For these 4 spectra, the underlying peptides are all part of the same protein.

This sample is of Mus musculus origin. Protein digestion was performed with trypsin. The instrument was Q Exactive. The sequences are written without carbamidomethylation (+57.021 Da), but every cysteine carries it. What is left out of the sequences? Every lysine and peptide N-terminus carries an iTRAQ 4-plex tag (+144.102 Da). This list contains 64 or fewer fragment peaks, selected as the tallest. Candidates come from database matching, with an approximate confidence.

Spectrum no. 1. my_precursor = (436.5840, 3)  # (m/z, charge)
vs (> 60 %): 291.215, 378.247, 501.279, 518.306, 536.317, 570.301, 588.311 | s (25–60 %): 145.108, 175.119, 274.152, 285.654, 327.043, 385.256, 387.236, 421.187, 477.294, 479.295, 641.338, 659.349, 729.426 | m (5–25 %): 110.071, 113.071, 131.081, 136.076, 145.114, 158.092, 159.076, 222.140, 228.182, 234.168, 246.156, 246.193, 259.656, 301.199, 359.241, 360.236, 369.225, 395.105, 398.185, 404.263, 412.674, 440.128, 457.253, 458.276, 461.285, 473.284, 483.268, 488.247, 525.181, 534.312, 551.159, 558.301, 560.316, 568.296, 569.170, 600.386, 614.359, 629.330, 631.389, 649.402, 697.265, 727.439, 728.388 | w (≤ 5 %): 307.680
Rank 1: ELNSAIGTSK
Conf.: confident, 99%
Other candidates: -
Fragment matches: internal SA-28 at 131.081 | intact tag at 145.108 | internal SA at 159.076 | a1 at 246.156 | y4-18^2 at 259.656 | b1 at 274.152 | y1 at 291.215 | a2 at 359.241 | y2-18 at 360.236 | b2-18 at 369.225 | y2 at 378.247 | b2 at 387.236 | y3-18 at 461.285 | a3 at 473.284 | y3 at 479.295 | b3-18 at 483.268 | b3 at 501.279 | y4-18 at 518.306 | y4 at 536.317 | a4 at 560.316 | b4-18 at 570.301 | b4 at 588.311 | y5-18 at 631.389 | b5-18 at 641.338 | y5 at 649.402 | b5 at 659.349

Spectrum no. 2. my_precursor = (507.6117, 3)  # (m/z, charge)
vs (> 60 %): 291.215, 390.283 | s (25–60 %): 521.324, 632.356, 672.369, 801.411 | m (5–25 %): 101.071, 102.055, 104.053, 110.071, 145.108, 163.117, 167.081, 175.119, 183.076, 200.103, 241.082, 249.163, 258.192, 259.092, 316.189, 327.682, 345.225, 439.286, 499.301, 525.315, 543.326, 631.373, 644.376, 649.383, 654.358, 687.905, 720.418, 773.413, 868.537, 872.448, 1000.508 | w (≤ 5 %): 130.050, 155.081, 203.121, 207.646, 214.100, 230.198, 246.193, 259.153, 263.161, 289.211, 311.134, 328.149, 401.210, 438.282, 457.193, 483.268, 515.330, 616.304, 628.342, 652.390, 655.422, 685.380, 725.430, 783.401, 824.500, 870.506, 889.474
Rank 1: LSPTEEAQMVK
Conf.: confident, 99%
Other candidates: -
Fragment matches: imm Q at 101.071 | imm E at 102.055 | imm M at 104.053 | intact tag at 145.108 | internal AQ at 200.103 | a1 at 230.198 | internal EE-18 at 241.082 | b1 at 258.192 | internal EE at 259.092 | y1 at 291.215 | internal PTE at 328.149 | b2 at 345.225 | y2 at 390.283 | internal PTEE at 457.193 | a4 at 515.330 | y3 at 521.324 | b4-18 at 525.315 | b4 at 543.326 | y4-18 at 631.373 | y4-17 at 632.356 | a5 at 644.376 | y4 at 649.383 | b5-18 at 654.358 | b5 at 672.369 | y5 at 720.418 | a6 at 773.413 | b6-18 at 783.401 | b6 at 801.411 | b7 at 872.448 | b8 at 1000.508

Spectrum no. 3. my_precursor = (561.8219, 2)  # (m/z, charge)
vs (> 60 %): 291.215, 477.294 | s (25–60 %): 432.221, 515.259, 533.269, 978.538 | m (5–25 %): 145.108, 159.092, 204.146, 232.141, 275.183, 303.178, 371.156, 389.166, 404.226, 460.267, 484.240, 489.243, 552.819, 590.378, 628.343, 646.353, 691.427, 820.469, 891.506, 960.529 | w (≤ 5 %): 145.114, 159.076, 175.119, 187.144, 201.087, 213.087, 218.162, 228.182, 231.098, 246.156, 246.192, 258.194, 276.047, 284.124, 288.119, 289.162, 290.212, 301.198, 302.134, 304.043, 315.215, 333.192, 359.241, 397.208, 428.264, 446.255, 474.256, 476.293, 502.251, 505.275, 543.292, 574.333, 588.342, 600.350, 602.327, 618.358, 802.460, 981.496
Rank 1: SAETIWK
Conf.: confident, 99%
Other candidates: -
Fragment matches: intact tag at 145.108 | imm W at 159.092 | internal AE at 201.087 | a1 at 204.146 | internal ET-18 at 213.087 | internal ET at 231.098 | b1 at 232.141 | a2 at 275.183 | internal AET-18 at 284.124 | y1 at 291.215 | internal AET at 302.134 | b2 at 303.178 | a3 at 404.226 | b3 at 432.221 | y6^2 at 446.255 | y2-17 at 460.267 | y2 at 477.294 | a4 at 505.275 | b4-18 at 515.259 | b4 at 533.269 | prec-18^2 at 552.819 | y3 at 590.378 | a5 at 618.358 | b5-18 at 628.343 | b5 at 646.353 | y4 at 691.427 | y5-18 at 802.460 | y5 at 820.469 | y6 at 891.506

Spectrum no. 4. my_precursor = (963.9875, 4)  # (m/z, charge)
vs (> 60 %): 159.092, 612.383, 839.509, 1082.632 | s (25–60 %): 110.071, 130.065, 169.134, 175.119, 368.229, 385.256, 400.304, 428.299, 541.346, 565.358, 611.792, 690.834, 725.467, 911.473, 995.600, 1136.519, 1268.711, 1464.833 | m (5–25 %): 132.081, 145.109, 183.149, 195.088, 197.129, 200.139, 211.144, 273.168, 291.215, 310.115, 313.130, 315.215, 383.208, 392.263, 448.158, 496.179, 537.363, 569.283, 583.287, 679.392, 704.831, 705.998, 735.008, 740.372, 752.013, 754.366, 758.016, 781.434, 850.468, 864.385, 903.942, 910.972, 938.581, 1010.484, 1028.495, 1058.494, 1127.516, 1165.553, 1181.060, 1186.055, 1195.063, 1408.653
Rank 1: LGIHSESCHGWVLGEHGDSSVPVWSGVNIAGVPLR
Conf.: confident, 99%
Other candidates: -
Fragment matches: imm H at 110.071 | intact tag at 145.109 | imm W at 159.092 | internal VP-28 at 169.134 | y1 at 175.119 | internal PL-28 at 183.149 | internal HG at 195.088 | internal VP at 197.129 | internal PL at 211.144 | internal HGD at 310.115 | b2 at 315.215 | y3-17 at 368.229 | internal PVW at 383.208 | y3 at 385.256 | a3 at 400.304 | b3 at 428.299 | a4 at 537.363 | y5 at 541.346 | b4 at 565.358 | b9^2 at 583.287 | b10^2 at 611.792 | y6 at 612.383 | b11^2 at 704.831 | b18^3 at 705.998 | y7 at 725.467 | b19^3 at 735.008 | b12^2 at 754.366 | b6 at 781.434 | y8 at 839.509 | b15^2 at 903.942 | y9 at 938.581 | y10 at 995.600 | b8-18 at 1010.484 | b8 at 1028.495 | b18^2 at 1058.494 | y11 at 1082.632 | b20-18^2 at 1136.519 | b9 at 1165.553 | b21-18^2 at 1186.055 | b21^2 at 1195.063 | y12 at 1268.711 | b11 at 1408.653 | y14 at 1464.833

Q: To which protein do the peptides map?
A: L-lactate dehydrogenase (Ldhal6b, Q8BVP2).

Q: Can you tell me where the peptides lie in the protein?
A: LGIHSESCHGWVLGEHGDSSVPVWSGVNIAGVPLR (228-262), ELNSAIGTSK (263-272), LSPTEEAQMVK (358-368), SAETIWK (369-375).

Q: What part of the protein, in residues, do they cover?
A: Covered residues: 63/382 (16%).